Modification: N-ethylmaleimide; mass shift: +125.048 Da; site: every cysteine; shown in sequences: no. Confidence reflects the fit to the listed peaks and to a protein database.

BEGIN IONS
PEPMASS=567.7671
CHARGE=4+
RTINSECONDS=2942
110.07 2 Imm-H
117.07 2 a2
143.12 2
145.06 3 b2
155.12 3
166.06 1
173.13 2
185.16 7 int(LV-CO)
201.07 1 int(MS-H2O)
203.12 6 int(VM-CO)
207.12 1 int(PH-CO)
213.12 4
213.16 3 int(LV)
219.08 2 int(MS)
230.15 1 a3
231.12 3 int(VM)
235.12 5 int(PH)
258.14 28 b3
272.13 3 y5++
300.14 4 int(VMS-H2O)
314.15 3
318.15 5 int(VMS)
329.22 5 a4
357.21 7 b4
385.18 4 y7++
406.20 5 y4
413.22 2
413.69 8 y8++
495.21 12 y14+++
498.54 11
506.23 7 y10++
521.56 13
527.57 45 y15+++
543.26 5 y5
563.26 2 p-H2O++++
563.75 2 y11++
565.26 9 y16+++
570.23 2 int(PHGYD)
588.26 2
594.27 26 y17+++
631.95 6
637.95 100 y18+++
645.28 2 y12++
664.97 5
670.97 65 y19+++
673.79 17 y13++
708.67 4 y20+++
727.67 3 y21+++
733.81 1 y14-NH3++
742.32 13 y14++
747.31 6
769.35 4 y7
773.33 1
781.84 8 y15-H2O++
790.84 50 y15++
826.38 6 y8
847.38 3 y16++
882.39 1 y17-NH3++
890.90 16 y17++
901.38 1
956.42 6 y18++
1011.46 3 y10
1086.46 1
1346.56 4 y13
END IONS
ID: SGLVMSLPHGYDGQGPEHSSGR
Match confidence: 0.99
Precursor mass error: +0.2 ppm
Explained intensity: 89%
Residues the ladder does not order: G13-Q14, P16-E17, S19-R22

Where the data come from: The study's record names Yarrowia lipolytica and Rhodotorula toruloides. The sample: strain: IFO0880; material: cells; method: label-free data-dependent acquisition, Orbitrap Fusion Lumos. Proteolysis was carried out with trypsin. Fragmentation was carried out by HCD.